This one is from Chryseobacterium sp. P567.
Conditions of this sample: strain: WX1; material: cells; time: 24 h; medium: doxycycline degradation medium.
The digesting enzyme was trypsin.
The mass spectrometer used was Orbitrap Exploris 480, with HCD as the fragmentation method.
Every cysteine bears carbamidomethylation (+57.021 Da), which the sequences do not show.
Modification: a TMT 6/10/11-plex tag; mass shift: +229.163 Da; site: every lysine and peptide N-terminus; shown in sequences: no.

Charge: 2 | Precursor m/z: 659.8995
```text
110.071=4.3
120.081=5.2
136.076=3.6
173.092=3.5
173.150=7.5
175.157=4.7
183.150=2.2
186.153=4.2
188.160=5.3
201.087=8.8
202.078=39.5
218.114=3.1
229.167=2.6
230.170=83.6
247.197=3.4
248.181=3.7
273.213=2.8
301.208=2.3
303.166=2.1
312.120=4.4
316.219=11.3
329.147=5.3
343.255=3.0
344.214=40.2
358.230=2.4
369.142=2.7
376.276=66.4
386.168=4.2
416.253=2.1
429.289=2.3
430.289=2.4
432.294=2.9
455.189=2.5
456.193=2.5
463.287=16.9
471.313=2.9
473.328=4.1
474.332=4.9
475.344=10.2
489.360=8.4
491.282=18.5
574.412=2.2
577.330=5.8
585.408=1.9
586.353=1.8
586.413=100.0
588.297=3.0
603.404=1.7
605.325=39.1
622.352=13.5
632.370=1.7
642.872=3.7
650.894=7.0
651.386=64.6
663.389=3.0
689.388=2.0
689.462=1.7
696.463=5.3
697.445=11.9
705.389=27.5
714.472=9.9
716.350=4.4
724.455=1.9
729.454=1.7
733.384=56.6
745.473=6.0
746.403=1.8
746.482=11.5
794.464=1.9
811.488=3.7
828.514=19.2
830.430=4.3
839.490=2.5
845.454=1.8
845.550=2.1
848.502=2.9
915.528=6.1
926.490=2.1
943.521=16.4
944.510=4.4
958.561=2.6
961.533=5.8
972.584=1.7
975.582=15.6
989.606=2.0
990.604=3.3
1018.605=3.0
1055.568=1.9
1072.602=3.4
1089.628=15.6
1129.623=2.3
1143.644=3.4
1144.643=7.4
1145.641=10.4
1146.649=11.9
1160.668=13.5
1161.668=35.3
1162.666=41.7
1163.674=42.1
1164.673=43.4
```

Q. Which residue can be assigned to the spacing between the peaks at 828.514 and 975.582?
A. The residue matching the gap of 147.068 is phenylalanine (F), residue mass 147.068.

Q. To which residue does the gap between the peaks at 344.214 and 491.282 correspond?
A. Spacing 147.068 -> phenylalanine (F), residue mass 147.068.

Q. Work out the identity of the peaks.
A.
* 120.081 = immonium F
* 230.170 = cleaved tag
* 316.219 = a1
* 344.214 = b1
* 376.276 = y1
* 463.287 = a2
* 489.360 = y2
* 491.282 = b2
* 577.330 = a3
* 586.413 = y3
* 588.297 = b3-NH3
* 605.325 = b3
* 650.894 = parent-H2O++
* 651.386 = parent-NH3++
* 696.463 = y4-H2O
* 697.445 = y4-NH3
* 705.389 = a4
* 714.472 = y4
* 733.384 = b4
* 811.488 = y5-NH3
* 828.514 = y5
* 830.430 = b5
* 915.528 = a6
* 926.490 = b6-NH3
* 943.521 = b6
* 958.561 = y6-NH3
* 975.582 = y6

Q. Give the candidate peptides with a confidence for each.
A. NFNQPIK (confidence 0.99)